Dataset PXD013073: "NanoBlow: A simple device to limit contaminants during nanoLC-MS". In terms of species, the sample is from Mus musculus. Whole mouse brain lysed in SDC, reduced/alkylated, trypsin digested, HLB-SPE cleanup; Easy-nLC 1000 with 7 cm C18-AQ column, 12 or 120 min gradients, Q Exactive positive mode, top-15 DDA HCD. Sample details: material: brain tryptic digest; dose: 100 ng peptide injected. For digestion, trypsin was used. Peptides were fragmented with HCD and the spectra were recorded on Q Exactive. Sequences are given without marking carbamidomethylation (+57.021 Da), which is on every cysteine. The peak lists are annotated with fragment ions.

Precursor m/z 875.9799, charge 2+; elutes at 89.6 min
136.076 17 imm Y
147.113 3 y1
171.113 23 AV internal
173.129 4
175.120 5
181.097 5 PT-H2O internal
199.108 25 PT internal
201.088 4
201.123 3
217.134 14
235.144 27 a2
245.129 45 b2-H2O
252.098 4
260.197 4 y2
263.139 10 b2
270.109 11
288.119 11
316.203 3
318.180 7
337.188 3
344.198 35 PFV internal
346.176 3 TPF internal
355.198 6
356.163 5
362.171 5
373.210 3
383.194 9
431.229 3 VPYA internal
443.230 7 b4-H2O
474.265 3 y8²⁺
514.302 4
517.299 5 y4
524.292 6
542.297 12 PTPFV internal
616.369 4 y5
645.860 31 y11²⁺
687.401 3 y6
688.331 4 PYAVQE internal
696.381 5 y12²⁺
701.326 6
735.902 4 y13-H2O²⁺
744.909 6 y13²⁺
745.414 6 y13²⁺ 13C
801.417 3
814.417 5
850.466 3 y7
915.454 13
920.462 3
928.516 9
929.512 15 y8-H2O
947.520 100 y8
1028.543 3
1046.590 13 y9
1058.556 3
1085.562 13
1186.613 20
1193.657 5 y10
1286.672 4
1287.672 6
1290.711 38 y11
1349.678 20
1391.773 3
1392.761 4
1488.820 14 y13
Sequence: YVPTPFVPYAVQELK
P(correct): 99%
Chemical formula: C86H127N17O22
Calculated monoisotopic mass: 1749.9342 Da
Precursor mass error: +6.3 ppm
Explained intensity: 68%
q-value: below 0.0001
Taxon: Mus musculus
Neutral mass: 1749.945 Da
Stretches of unproven order: Y1-V2, Q12-E13
Probable second peptide in the scan: EASIYTGITLSEYFR (2+, m/z 875.45): y1 (175.120) | b2 (201.088) | b3 (288.119) | y5 (701.326) | y7 (915.454) | y8 (1028.543) | y9 (1085.562) | y10 (1186.613) | y11 (1349.678)